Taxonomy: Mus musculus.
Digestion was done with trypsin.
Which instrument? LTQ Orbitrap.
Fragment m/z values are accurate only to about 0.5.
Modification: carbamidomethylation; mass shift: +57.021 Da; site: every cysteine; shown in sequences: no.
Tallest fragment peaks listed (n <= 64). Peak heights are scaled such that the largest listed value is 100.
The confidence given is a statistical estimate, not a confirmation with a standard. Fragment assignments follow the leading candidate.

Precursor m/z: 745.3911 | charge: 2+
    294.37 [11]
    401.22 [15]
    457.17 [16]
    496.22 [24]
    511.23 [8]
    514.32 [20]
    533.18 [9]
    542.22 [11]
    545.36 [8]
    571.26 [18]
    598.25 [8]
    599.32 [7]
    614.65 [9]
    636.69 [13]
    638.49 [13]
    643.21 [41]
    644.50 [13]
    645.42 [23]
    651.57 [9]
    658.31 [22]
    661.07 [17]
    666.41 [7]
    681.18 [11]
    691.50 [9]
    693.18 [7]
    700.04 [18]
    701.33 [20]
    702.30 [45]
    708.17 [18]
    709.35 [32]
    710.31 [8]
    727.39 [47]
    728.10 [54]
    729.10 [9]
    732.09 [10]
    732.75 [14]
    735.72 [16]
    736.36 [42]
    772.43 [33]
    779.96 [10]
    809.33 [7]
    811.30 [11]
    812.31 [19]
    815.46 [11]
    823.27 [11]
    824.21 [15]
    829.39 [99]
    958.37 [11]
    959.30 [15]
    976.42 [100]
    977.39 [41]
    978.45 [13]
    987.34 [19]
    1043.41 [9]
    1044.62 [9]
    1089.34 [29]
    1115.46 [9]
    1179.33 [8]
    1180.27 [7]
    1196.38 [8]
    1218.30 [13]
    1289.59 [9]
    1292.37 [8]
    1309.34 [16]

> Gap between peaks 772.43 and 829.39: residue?
The gap comes to 56.96. The residue that fits is glycine (G), residue mass 57.02.

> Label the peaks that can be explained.
y2 (294.37), y3 (457.17), y4 (571.26), y5 (658.31), y6 (772.43), y7 (829.39), y8 (976.42), y9 (1089.34), y9(2+) (545.36), y11 (1289.59), y11(2+) (645.42), b4 (401.22), b5 (514.32), b11 (1196.38), y7-H2O (811.30), y7-NH3 (812.31), y8-H2O (958.37), y8-NH3 (959.30), b5-H2O (496.22), b6-H2O (643.21), b8-NH3 (815.46), b11-NH3 (1179.33), parent-H2O(2+) (736.36), y8 13C (977.39)

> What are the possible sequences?
- TVAEIFGNSNYLR(+6.02) 0.99

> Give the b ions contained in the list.
b4, b5 and b11.

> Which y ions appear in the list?
y2, y3, y4, y5, y6, y7, y8, y9 and y11.